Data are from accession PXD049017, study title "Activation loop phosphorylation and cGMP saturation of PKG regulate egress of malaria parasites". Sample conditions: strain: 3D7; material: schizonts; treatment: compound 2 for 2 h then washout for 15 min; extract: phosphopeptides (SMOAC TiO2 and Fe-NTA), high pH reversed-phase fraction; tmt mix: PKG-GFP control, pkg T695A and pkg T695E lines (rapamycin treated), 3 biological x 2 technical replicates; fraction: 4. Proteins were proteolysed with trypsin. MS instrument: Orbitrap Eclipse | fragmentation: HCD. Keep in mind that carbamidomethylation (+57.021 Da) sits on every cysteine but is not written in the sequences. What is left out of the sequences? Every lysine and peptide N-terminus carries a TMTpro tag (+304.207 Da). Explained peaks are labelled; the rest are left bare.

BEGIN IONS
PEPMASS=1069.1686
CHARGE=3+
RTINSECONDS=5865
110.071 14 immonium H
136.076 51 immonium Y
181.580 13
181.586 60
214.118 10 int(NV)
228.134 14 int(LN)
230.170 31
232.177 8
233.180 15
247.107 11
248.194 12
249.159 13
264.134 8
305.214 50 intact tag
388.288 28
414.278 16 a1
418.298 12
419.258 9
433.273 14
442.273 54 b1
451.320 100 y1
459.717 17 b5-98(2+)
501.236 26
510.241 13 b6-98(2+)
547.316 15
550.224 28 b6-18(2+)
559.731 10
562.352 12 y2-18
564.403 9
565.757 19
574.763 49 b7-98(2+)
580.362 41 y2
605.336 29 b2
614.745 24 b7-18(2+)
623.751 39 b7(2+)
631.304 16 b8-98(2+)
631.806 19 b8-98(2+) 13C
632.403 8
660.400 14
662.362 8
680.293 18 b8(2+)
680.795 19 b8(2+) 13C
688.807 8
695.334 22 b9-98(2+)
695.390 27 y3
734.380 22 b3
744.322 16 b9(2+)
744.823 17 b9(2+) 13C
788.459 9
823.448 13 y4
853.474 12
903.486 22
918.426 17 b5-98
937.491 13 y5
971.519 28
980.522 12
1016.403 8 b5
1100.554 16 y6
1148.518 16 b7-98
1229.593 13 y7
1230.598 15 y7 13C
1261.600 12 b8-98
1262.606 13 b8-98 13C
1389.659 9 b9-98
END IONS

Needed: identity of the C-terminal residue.
Lysine, written K.

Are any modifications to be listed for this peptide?
Yes. Modification entry: phosphorylation on S4.

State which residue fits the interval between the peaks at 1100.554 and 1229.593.
The step is 129.039; glutamate (E) has residue mass 129.043 and matches it.

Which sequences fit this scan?
1. HYES(ph)DTELQYLNVEYNQDEK (firm)

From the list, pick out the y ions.
y1, y2, y3, y4, y5, y6 and y7.

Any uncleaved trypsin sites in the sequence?
None were missed.

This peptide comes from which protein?
Zinc finger protein, putative (PF3D7_1433400, Q8ILC9), residues 5048 to 5067.